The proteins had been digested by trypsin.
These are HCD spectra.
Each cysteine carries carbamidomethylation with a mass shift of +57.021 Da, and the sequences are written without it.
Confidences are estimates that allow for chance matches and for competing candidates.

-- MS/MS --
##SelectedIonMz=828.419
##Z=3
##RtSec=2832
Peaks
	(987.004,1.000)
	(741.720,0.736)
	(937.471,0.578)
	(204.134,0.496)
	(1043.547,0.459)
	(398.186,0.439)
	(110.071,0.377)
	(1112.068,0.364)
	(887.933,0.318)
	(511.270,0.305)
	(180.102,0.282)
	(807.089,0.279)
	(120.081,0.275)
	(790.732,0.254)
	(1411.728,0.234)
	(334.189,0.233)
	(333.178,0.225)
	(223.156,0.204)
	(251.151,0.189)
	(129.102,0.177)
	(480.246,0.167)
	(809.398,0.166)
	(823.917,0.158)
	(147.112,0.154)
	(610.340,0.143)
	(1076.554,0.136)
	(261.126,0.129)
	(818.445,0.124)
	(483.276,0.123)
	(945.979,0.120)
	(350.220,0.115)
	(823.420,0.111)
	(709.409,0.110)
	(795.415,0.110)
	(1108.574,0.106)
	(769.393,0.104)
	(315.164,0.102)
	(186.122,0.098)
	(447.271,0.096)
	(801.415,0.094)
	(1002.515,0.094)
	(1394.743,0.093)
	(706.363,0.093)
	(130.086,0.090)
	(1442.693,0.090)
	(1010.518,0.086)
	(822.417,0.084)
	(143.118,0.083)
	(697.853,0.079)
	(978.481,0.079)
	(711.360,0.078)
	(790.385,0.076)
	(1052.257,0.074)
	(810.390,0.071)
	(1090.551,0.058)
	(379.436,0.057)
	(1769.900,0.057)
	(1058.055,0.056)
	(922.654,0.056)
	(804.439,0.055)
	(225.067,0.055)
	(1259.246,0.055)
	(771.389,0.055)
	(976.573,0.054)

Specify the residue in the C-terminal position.
Lysine, K.

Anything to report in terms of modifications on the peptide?
Yes. Present: oxidation on M2.

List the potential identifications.
LM[+15.9949]HLVVESFPSYRDVTLFEGK, probability 90%

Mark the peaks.
Imm-H = 110.07 | Imm-F = 120.08 | y1-H2O = 129.10 | y1-NH3 = 130.09 | y1 = 147.11 | y2-H2O = 186.12 | y2 = 204.13 | internal-HL-CO = 223.16 | internal-HL = 251.15 | b2 = 261.13 | y3-H2O = 315.16 | y3 = 333.18 | b3-CH4SO = 334.19 | internal-HLV = 350.22 | b3 = 398.19 | b4-CH4SO = 447.27 | y4 = 480.25 | a4 = 483.28 | b4 = 511.27 | b5 = 610.34 | y12-NH3^2+ = 697.85 | y12^2+ = 706.36 | b6 = 709.41 | y19^3+ = 741.72 | y13-NH3^2+ = 771.39 | y20^3+ = 790.73 | precursor-CH4SO^3+ = 807.09 | precursor-H2O^3+ = 822.42 | y14^2+ = 823.42 | y14^2+ M+1 = 823.92 | y15^2+ = 887.93 | y16^2+ = 937.47 | b16^2+ = 945.98 | y17-NH3^2+ = 978.48 | y17^2+ = 987.00 | b17^2+ = 1002.52 | y18^2+ = 1043.55 | y19^2+ = 1112.07 | y12 = 1411.73